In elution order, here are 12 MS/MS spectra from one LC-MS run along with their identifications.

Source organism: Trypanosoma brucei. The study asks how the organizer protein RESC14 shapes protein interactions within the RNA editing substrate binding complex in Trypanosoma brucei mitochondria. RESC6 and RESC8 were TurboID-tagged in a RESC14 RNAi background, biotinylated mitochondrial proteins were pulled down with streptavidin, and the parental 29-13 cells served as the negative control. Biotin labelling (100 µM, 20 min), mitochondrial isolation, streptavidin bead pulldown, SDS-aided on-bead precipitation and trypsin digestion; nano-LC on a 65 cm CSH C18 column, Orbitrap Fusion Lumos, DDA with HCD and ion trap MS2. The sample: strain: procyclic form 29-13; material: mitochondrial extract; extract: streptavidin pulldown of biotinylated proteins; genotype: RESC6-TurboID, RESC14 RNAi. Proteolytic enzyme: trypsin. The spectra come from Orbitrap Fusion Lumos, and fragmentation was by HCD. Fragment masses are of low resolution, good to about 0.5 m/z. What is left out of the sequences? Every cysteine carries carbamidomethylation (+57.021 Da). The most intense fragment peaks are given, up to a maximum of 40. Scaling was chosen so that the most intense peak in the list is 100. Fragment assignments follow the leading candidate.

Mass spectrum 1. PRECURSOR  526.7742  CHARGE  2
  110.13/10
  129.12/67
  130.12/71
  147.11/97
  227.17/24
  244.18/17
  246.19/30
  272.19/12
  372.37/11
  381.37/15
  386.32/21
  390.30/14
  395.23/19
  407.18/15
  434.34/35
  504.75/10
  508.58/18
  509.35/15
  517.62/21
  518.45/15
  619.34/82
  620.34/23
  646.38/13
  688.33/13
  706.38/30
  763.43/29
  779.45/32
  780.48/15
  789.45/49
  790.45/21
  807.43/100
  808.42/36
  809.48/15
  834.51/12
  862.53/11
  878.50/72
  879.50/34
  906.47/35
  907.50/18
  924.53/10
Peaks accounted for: 147.11 y1 +K, 246.19 y2 +V, 434.34 y4 +ST, 646.38 y6 +PD, 809.48 y7 +Y, 244.18 b2 +SR, 407.18 b3 +Y, 619.34 b5 +PD, 706.38 b6 +S, 807.43 b7 +T, 906.47 b8 +V, 129.12 y1-H2O, 130.12 y1-NH3, 227.17 b2-NH3, 390.30 b3-NH3, 688.33 b6-H2O, 789.45 b7-H2O, 517.62 parent-H2O^2, 620.34 b5 isotope, 790.45 b7-H2O isotope, 808.42 b7 isotope, 907.50 b8 isotope
ID: SRYPDSTVK
ID confidence: 99%

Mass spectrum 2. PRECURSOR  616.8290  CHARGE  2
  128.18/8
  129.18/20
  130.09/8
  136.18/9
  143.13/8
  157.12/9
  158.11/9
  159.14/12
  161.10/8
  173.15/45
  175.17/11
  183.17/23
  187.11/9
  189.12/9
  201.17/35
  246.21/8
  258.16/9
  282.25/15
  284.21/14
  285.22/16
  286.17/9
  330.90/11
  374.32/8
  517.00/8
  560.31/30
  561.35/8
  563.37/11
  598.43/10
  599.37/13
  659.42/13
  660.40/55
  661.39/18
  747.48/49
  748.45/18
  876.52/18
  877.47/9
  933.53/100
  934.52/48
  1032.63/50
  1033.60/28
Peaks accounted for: 175.17 y1 +R, 563.37 y5, 660.40 y6 +P, 330.90 y6^2, 747.48 y7 +S, 374.32 y7^2, 876.52 y8 +E, 933.53 y9 +G, 1032.63 y10 +V, 517.00 y10^2, 201.17 b2 +VT, 157.12 y1-H2O, 183.17 b2-H2O, 282.25 b3-H2O, 173.15 a2, 661.39 y6 isotope, 748.45 y7 isotope, 877.47 y8 isotope, 934.52 y9 isotope, 1033.60 y10 isotope
ID: VTVGESPSLTSR
ID confidence: 99%

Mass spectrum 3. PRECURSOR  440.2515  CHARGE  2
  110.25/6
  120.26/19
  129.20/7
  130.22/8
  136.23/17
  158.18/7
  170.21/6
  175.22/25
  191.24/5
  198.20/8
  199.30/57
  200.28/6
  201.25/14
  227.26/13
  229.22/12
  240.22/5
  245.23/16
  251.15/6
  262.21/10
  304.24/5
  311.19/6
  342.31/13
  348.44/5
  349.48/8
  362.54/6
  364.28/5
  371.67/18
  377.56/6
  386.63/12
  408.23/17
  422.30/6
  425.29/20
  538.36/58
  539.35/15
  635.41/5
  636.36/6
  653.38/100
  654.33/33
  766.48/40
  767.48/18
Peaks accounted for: 175.22 y1 +R, 262.21 y2 +S, 425.29 y3 +Y, 538.36 y4 +I, 653.38 y5 +D, 766.48 y6 +L, 227.26 b2 +IL, 342.31 b3 +D, 158.18 y1-NH3, 245.23 y2-NH3, 408.23 y3-NH3, 635.41 y5-H2O, 636.36 y5-NH3, 199.30 a2, 136.23 Imm-Y, 539.35 y4 isotope, 654.33 y5 isotope, 767.48 y6 isotope
ID: ILDIYSR
ID confidence: 99%

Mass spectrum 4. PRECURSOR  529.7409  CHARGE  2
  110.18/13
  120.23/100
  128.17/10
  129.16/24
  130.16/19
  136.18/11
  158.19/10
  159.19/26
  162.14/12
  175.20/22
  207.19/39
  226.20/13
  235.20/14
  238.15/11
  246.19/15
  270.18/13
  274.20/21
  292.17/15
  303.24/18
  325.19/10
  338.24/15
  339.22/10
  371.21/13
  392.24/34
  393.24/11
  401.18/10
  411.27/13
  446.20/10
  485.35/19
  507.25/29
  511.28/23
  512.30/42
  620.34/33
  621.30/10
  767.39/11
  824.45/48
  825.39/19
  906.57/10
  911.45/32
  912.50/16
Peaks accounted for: 175.20 y1 +R, 392.24 y3 +CG, 507.25 y4 +D, 620.34 y5 +I, 767.39 y6 +F, 824.45 y7 +G, 911.45 y8 +S, 235.20 b2 +FS, 292.17 b3 +G, 158.19 y1-NH3, 274.20 b3-H2O, 207.19 a2, 411.27 a4, 393.24 y3 isotope, 621.30 y5 isotope, 825.39 y7 isotope, 912.50 y8 isotope
ID: FSGFIDCGR
ID confidence: 99%

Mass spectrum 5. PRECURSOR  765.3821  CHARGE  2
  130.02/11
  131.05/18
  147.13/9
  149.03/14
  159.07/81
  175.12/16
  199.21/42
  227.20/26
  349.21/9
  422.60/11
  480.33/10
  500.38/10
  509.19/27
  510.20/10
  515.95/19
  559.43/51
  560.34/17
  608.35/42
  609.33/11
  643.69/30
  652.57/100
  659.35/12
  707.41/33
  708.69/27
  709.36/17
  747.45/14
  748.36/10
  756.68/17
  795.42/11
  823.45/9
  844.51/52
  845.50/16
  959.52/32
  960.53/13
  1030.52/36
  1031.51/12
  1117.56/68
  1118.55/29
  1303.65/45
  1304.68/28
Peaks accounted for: 175.12 y1 +R, 349.21 y3 +SS, 509.19 y4 +C, 608.35 y5 +V, 707.41 y6 +V, 844.51 y7 +H, 959.52 y8 +D, 480.33 y8^2, 1030.52 y9 +A, 515.95 y9^2, 1117.56 y10 +S, 559.43 y10^2, 1303.65 y11 +W, 652.57 y11^2, 227.20 b2 +LL, 500.38 b4 +WS, 823.45 b7 +ADH, 199.21 a2, 756.68 parent-H2O^2, 159.07 Imm-W, 510.20 y4 isotope, 609.33 y5 isotope, 845.50 y7 isotope, 960.53 y8 isotope, 1031.51 y9 isotope, 1118.55 y10 isotope, 1304.68 y11 isotope
ID: LLWSADHVVCSSR
ID confidence: 99%

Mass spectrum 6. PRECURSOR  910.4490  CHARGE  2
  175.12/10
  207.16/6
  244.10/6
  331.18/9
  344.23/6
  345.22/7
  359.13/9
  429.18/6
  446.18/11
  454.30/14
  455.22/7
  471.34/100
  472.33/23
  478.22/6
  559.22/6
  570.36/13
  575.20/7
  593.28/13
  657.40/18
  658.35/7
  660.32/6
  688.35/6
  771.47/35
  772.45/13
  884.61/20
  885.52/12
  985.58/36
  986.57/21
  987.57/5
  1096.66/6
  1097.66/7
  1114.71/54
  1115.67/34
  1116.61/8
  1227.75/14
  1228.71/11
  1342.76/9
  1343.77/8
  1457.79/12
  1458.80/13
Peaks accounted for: 175.12 y1 +R, 471.34 y4 +PQA, 570.36 y5 +V, 657.40 y6 +S, 771.47 y7 +N, 884.61 y8 +L, 985.58 y9 +T, 1114.71 y10 +E, 1227.75 y11 +I, 1342.76 y12 +D, 1457.79 y13 +D, 478.22 b4, 593.28 b5 +D, 454.30 y4-NH3, 1096.66 y10-H2O, 1097.66 y10-NH3, 345.22 b3-H2O, 575.20 b5-H2O, 688.35 b6-H2O, 207.16 a2, 472.33 y4 isotope, 658.35 y6 isotope, 772.45 y7 isotope, 885.52 y8 isotope, 986.57 y9 isotope, 1115.67 y10 isotope, 1228.71 y11 isotope, 1343.77 y12 isotope, 1458.80 y13 isotope
ID: FSQDDIETLNSVPQAR
ID confidence: 99%

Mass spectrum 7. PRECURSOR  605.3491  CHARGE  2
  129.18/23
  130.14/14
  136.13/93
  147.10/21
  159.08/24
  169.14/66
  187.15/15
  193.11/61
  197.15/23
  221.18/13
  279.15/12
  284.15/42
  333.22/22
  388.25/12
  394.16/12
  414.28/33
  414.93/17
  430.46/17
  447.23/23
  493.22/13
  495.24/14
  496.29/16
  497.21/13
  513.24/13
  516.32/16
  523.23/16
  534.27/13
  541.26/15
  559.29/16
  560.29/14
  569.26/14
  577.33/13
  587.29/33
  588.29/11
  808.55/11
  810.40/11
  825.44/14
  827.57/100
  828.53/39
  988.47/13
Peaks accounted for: 147.10 y1 +K, 388.25 y3 +QL, 516.32 y4 +Q, 827.57 y7 +PTL, 414.28 y7^2, 187.15 b2 +DA, 284.15 b3 +P, 129.18 y1-H2O, 169.14 b2-H2O, 159.08 a2, 828.53 y7 isotope
ID: DAPVPTLQQLK
ID confidence: 99%

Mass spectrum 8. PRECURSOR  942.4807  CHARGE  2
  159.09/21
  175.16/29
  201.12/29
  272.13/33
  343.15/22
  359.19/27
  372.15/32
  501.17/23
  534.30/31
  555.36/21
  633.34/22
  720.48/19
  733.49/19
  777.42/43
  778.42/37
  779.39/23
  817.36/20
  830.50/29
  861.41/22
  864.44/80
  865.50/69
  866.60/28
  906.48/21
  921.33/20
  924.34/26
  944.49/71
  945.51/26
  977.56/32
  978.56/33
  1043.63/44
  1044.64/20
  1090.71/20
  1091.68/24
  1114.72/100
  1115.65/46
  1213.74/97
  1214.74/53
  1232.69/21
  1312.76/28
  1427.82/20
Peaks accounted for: 175.16 y1 +R, 359.19 y3 +AL, 830.50 y8, 944.49 y9 +N, 1043.63 y10 +V, 1114.72 y11 +A, 1213.74 y12 +V, 1312.76 y13 +V, 1427.82 y14 +D, 201.12 b2 +AE, 272.13 b3 +A, 343.15 b4 +A, 555.36 b6-NH3, 945.51 y9 isotope, 1044.64 y10 isotope, 1115.65 y11 isotope, 1214.74 y12 isotope
ID: AEAANDVVAVNGGLEDALR
ID confidence: 99%

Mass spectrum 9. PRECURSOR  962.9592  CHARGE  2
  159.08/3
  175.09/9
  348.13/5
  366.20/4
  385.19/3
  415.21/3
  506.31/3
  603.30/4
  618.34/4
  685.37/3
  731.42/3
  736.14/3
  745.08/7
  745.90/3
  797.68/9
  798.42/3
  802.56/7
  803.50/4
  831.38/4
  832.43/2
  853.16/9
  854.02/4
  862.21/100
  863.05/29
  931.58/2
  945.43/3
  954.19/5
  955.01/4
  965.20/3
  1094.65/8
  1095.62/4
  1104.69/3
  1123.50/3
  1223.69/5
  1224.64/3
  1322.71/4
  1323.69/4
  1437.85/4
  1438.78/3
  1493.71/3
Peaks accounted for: 618.34 y5, 731.42 y6 +L, 802.56 y7 +A, 931.58 y8 +E, 1094.65 y9 +Y, 1223.69 y10 +E, 1322.71 y11 +V, 1437.85 y12 +D, 797.68 y13^2 +R, 862.21 y14^2 +E, 603.30 b5, 831.38 b7 +VE, 1123.50 b9 +YE, 1493.71 b13, 415.21 y3-NH3, 853.16 y14-H2O^2, 685.37 b6-NH3, 175.09 a2 or y1, 954.19 parent-H2O^2, 159.08 Imm-W, 832.43 b7 isotope, 1095.62 y9 isotope, 1224.64 y10 isotope, 1323.69 y11 isotope, 1438.78 y12 isotope
ID: SDERDVEYEALSVWAR
ID confidence: 99%

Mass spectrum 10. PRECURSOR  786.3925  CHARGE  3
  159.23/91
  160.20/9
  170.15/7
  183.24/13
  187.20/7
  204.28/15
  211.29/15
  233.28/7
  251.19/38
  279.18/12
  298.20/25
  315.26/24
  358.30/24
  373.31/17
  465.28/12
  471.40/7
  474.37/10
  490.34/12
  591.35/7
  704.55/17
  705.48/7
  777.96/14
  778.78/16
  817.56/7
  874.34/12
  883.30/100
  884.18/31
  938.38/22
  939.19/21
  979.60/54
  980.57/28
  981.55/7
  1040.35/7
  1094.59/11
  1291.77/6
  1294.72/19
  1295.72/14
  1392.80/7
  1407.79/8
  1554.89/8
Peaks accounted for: 373.31 y3 +PEK, 187.20 y3^2, 474.37 y4 +T, 979.60 y8, 490.34 y8^2, 1094.59 y9 +D, 1294.72 y11 +SL, 1407.79 y12 +I, 704.55 y12^2, 1554.89 y13 +F, 777.96 y13^2, 883.30 y15^2 +PI, 1040.35 y17^2 +WQ, 279.18 b2 +DY, 465.28 b3 +W, 233.28 b3^2, 251.19 a2, 159.23 Imm-W, 980.57 y8 isotope, 1295.72 y11 isotope
ID: DYWQPIFISLDPHRDTPEK
ID confidence: 99%

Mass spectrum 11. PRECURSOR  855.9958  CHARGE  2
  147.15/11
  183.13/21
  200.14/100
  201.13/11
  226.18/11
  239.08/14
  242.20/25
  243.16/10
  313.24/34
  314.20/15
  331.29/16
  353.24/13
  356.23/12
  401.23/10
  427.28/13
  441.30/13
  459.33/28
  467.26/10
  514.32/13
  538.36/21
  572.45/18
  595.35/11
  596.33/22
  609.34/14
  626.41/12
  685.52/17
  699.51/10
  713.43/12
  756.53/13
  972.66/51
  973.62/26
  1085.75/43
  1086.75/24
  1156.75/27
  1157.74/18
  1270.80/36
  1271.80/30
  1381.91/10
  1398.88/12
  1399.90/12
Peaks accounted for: 147.15 y1 +K, 331.29 y3 +AI, 459.33 y4 +Q, 572.45 y5 +I, 685.52 y6 +L, 756.53 y7 +A, 972.66 y9 +DT, 1085.75 y10 +I, 1156.75 y11 +A, 1270.80 y12 +N, 1398.88 y13 +Q, 200.14 b2 +AQ, 313.24 b3 +L, 441.30 b4 +Q, 626.41 b6 +NA, 242.20 y2-H2O, 1381.91 y13-NH3, 183.13 b2-NH3, 538.36 b5-NH3, 609.34 b6-NH3, 973.62 y9 isotope, 1086.75 y10 isotope, 1157.74 y11 isotope, 1271.80 y12 isotope, 1399.90 y13 isotope
ID: AQLQNAIDTALIQAIK
ID confidence: 99%

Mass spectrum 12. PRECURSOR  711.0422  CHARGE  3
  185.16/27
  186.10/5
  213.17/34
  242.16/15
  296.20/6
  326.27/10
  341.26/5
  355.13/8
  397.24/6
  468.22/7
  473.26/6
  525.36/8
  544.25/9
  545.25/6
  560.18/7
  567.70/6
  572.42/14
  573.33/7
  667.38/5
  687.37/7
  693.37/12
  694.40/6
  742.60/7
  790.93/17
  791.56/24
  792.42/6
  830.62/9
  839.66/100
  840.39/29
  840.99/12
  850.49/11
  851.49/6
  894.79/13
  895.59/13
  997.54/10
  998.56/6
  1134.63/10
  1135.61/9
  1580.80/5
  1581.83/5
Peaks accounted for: 473.26 y4, 572.42 y5 +V, 687.37 y6 +D, 850.49 y7 +Y, 742.60 y12^2, 1580.80 y13 +P, 790.93 y13^2, 839.66 y14^2 +P, 560.18 y14^3, 213.17 b2 +VL, 326.27 b3 +L, 185.16 a2, 894.79 y15-H2O^2 or y15-NH3^2, 997.54 y8 or b9, 1134.63 y9 or b10, 573.33 y5 isotope, 851.49 y7 isotope, 1581.83 y13 isotope
ID: VLLQPPSFDHFYDVLQGR
ID confidence: 99%